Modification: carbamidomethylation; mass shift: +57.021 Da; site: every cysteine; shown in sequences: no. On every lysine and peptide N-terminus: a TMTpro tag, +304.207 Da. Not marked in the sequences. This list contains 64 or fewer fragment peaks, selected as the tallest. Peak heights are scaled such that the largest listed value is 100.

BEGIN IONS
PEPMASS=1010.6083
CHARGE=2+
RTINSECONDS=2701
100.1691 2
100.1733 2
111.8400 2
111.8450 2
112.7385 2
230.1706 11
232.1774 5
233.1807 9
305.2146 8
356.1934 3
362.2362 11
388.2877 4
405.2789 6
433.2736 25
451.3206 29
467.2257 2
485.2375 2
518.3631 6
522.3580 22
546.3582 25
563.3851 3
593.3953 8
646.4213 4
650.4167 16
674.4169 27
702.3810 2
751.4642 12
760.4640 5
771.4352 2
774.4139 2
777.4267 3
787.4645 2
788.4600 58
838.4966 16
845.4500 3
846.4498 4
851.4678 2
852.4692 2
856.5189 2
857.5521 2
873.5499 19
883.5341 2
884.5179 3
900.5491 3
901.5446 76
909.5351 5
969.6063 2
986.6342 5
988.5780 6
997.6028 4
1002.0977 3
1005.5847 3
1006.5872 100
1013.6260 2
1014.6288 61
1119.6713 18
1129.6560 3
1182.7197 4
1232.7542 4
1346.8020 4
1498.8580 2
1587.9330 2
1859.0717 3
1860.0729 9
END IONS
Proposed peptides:
1. GALQNIIPASTGAAK: confident
Theoretical neutral mass: 2019.1974 Da | Explained intensity: 87% | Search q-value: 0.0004 | Taxon: Homo sapiens | Order taken from the database: none
Fragment matches: {"305.2146": "tag ion", "356.1934": "internal LQN", "362.2362": "b1", "405.2789": "a2", "433.2736": "b2", "451.3206": "y1", "485.2375": "internal PASTGA", "518.3631": "a3", "522.3580": "y2", "546.3582": "b3", "593.3953": "y3", "646.4213": "a4", "650.4167": "y4", "674.4169": "b4", "751.4642": "y5", "760.4640": "a5", "771.4352": "b5-NH3", "788.4600": "b5", "838.4966": "y6", "873.5499": "a6", "883.5341": "b6-H2O", "884.5179": "b6-NH3", "901.5446": "b6", "909.5351": "y7", "986.6342": "a7", "988.5780": "y8-H2O", "997.6028": "b7-NH3", "1002.0977": "precursor-NH3^2+", "1006.5872": "y8", "1014.6288": "b7", "1119.6713": "y9", "1182.7197": "b9", "1232.7542": "y10", "1346.8020": "y11", "1498.8580": "b13", "1587.9330": "y13"}

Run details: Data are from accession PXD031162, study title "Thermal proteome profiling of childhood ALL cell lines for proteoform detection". organism=Homo sapiens. Cells heated 3 min at 8 temperatures (41–63 °C), freeze-thaw lysis, soluble fraction digested with Lys-C/trypsin, TMTpro 16-plex labeled (two cell lines per set), HiRIEF fractionation (pI 3-10), nanoLC C18 on Q Exactive HF, DDA top5 HCD. Experimental condition: material: cells; health: childhood B cell precursor acute lymphoblastic leukemia; extract: soluble protein after heat treatment; fraction: 56. For digestion, trypsin was used. Spectra from Q Exactive HF, fragmentation method HCD.